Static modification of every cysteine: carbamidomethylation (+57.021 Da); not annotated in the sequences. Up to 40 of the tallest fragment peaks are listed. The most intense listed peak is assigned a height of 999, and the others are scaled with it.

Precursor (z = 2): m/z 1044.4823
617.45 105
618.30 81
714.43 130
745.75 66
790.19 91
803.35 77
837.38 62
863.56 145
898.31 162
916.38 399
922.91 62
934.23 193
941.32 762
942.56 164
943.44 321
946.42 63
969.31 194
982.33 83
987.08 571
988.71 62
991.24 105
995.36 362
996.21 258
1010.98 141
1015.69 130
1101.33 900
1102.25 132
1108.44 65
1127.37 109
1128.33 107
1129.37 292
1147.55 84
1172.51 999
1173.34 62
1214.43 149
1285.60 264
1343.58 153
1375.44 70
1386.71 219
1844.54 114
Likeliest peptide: SDPDSEATLACPVQTSGQPK (prob. 0.99)
PTMs: only the fixed ones | Error: +1.1 ppm | Source protein: Rho GTPase-activating protein 29 (Arhgap29, Q8CGF1) | Residues: 1210-1229 | Organism: Mus musculus | Order taken from the database: S1-D2, P3-D4, S5-A7, P12-V13, T15-Q18, P19-K20
Fragment ions: 617.45 y6, 803.35 b8, 837.38 y16^2, 898.31 b9-18, 916.38 b9, 941.32 y9, 943.44 y18^2, 969.31 b10-18, 987.08 b10, 1101.33 y10, 1102.25 y10+i, 1129.37 b11-18, 1147.55 b11, 1172.51 y11, 1173.34 y11+i, 1285.60 y12, 1343.58 b13, 1386.71 y13, 1844.54 b18

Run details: The sample analysed here came from Mus musculus. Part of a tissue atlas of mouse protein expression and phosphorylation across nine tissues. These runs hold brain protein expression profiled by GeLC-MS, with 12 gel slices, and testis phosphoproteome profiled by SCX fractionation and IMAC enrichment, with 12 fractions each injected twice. The sample: run type: fraction series; material: testis; extract: phosphopeptides, SCX-IMAC enrichment; fraction: 6. Protease used: trypsin. Instrument: LTQ Orbitrap (fragmentation by CID). Fragment m/z values are accurate only to about 0.5.